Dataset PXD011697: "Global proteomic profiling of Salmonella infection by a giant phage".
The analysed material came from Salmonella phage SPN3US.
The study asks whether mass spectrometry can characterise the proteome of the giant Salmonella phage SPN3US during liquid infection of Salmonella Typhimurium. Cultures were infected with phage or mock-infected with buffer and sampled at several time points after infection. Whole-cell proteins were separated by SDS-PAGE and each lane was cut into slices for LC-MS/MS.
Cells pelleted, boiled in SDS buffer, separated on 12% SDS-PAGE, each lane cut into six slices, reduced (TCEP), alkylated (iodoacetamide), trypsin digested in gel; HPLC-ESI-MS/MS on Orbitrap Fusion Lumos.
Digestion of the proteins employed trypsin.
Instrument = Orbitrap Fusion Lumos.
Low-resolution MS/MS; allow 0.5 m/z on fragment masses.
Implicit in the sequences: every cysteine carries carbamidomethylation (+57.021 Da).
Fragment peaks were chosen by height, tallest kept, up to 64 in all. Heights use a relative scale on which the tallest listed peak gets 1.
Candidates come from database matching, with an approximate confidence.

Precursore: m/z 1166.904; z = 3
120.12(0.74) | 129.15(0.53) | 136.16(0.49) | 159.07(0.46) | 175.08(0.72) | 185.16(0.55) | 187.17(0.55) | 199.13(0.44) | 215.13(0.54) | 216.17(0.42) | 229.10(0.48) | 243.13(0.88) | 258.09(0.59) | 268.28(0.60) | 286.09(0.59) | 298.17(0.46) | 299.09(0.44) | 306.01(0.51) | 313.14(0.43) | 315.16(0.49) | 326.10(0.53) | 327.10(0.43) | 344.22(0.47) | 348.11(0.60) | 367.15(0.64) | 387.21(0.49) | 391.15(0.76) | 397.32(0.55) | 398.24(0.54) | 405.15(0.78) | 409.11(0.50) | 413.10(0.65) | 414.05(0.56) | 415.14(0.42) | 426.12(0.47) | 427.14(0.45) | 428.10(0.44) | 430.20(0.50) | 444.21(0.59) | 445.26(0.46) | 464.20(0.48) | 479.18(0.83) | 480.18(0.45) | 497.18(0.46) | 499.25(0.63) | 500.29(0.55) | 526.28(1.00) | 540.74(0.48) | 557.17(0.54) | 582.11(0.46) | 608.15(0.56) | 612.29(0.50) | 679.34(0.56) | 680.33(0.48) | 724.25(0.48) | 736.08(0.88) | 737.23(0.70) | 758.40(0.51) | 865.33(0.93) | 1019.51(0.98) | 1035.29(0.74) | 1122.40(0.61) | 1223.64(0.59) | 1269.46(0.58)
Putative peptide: AITVNLELQQSSQSQVDSSTIFSGIEGAEMSNK [very likely, 90%]
Mods: none
Molecular formula: C146H240N40O57S
Bond coverage: 11 of 32
Residues the ladder does not order: A1-T3, V4-N5, E7-I21, G24-I25, E26-G27, S31-K33
Annotation: [(865.33, "y8"), (479.18, "y4"), (120.12, "imm. F"), (1035.29, "y10"), (499.25, "b5"), (1122.40, "y11"), (348.11, "y3"), (286.09, "b3"), (258.09, "a3"), (1269.46, "y12"), (679.34, "y6"), (608.15, "y5"), (612.29, "b6")]